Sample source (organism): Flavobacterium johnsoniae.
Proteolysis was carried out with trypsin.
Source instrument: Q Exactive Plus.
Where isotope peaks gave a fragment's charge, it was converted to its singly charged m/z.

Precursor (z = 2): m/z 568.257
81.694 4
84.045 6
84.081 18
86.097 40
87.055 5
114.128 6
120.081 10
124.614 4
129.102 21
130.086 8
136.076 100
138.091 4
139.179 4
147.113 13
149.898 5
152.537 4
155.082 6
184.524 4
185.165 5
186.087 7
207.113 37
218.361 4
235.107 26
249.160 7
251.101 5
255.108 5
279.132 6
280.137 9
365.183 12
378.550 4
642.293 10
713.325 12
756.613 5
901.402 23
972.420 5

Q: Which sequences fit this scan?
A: YASTANYW[Dioxidation]K
Chance of being right: 0.90

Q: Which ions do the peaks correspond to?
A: {"84.081": "imm(K-NH3)", "87.055": "imm(N)", "129.102": "y1-H2O", "130.086": "y1-NH3", "136.076": "imm(Y)", "147.113": "y1", "186.087": "int AN", "207.113": "a2", "235.107": "b2", "365.183": "y2", "642.293": "y4", "713.325": "y5", "901.402": "y7"}

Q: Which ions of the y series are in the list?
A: y1, y2, y4, y5 and y7.

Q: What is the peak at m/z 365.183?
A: At m/z 365.183: y2, corresponding to the last 2 residues (WK), charge 1+.

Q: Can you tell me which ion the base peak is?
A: m/z 136.076 is imm(Y): the immonium ion of tyrosine.

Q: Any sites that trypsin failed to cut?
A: No site was missed.